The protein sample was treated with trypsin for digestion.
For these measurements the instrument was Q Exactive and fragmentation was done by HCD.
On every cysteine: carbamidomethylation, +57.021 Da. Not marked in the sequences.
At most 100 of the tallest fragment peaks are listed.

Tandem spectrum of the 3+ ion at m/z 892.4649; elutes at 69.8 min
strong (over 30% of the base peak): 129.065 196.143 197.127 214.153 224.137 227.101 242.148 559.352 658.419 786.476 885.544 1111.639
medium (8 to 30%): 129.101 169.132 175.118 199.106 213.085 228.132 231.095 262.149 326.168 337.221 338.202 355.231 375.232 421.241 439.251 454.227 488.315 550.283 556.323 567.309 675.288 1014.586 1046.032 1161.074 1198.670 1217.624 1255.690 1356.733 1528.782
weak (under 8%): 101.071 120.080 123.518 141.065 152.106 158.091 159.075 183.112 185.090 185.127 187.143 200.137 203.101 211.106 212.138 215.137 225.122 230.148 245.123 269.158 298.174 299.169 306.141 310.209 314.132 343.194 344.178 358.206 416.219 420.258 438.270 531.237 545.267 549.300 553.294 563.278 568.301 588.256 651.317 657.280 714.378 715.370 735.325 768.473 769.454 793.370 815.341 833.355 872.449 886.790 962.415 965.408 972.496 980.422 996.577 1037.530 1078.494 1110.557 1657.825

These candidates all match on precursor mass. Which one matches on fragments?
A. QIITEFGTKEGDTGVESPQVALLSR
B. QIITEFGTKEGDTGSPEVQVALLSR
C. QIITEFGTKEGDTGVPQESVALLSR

Candidate B, QIITEFGTKEGDTGSPEVQVALLSR.

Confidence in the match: 0.99
Peak labels:
101.07,a_1
120.08,imm F
141.07,int(GT-H2O)
158.09,y_1-NH3
159.08,int(GT)
175.12,y_1
185.09,int(SP)
185.13,int(AL)
187.14,int(IT-CO)
197.13,int(IT-H2O)
199.11,int(PE-CO)
200.14,int(VQ-CO)
203.10,int(TE-CO)
212.14,int(TK-H2O)
213.09,int(TE-H2O)
214.15,a_2
215.14,int(IT)
224.14,b_2-H2O
225.12,b_2-NH3
227.10,int(PE)
228.13,int(VQ)
230.15,int(TK)
231.10,int(TE)
242.15,b_2
245.12,y_2-NH3
262.15,y_2
299.17,int(QVA)
306.14,int(FGT)
314.13,int(SPE)
326.17,int(PEV)
337.22,b_3-H2O
338.20,b_3-NH3
344.18,int(ITE)
355.23,b_3
358.21,y_3-NH3
375.23,y_3
438.27,b_4-H2O
439.25,b_4-NH3
454.23,int(PEVQ)
488.32,y_4
553.29,int(PEVQV)
556.32,y_10++
559.35,y_5
567.31,b_5-H2O
651.32,b_12-H2O++
658.42,y_6
714.38,b_6-H2O
768.47,y_7-H2O
769.45,y_7-NH3
786.48,y_7
872.45,b_8-H2O
885.54,y_8
886.79,precursor-NH3+++
972.50,y_19++
996.58,y_9-H2O
1014.59,y_9
1046.03,y_20++
1110.56,y_21++
1111.64,y_10
1161.07,y_22++
1198.67,y_11
1217.62,y_23++
1255.69,y_12
1356.73,y_13
1528.78,y_15
1657.83,y_16